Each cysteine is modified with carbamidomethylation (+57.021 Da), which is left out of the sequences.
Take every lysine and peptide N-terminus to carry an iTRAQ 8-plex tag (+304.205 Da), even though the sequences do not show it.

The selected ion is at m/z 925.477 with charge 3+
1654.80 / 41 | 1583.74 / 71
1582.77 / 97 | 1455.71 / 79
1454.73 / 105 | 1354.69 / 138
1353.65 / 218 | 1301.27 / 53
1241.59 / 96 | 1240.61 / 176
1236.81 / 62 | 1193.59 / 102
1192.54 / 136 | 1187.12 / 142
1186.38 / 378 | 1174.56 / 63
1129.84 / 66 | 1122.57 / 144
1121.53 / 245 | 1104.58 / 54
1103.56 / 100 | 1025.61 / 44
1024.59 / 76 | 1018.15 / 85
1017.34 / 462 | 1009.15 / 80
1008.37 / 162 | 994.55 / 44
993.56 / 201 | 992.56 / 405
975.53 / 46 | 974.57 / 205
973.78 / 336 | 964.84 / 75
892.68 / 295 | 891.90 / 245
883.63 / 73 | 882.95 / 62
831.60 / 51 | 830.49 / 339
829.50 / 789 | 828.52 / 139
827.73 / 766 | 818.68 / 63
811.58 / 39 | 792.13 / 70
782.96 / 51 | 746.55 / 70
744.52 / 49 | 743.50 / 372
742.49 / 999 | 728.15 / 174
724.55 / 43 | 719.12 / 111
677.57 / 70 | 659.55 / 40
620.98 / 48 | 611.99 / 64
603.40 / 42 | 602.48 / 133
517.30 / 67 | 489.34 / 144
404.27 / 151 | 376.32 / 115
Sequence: AILGSYDSELTQAEYSPQLTQR (99%)
Mods: only the fixed ones | Elemental formula: C114[13C]7H192N31[15N]O42 | Matched intensity: 83% | Bond coverage: 17 of 21 | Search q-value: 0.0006 | Measured neutral mass: 2773.409 Da | Residues the ladder does not order: Y6-D7, S8-E9, P17-Q18, Q21-R22
Matched peaks:
y6 742.49
y7 829.50
b13^2 827.73
b16^2 1017.34
y8 992.56
b19^2 1186.38
y6 M+1 743.50
y7 M+1 830.49
b15^2 973.78
y9 1121.53
b14^2 891.90
b10 1353.65
y8 M+1 993.56
b9 1240.61
b11^2 728.15
y3 404.27
b2 489.34
y9 M+1 1122.57
b10 M+1 1354.69
y10 1192.54
b3 602.48
b1 376.32
b11-18^2 719.12
b11 1454.73
y10 M+1 1193.59
y9-18 1103.56
b12 1582.77
b9 M+1 1241.59
b11 M+1 1455.71
b7 1024.59
b12 M+1 1583.74
b12^2 792.13
b5 746.55
y4 517.30
b18^2 1129.84
b13-18^2 818.68
y10-18 1174.56
b20^2 1236.81
b14-18^2 882.95
b12-18^2 782.96
b7 M+1 1025.61
y6-18 724.55
b3 M+1 603.40
b4 659.55
y7-18 811.58

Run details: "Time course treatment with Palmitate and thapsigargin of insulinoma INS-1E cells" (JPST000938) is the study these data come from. Source species: Rattus rattus. Recorded for this sample: material: INS-1E insulinoma cells; strain: INS-1E. Cleaved with trypsin. Instrument: LTQ Orbitrap Velos, CID. Fragments were measured at unit resolution, so match them within 0.5 m/z.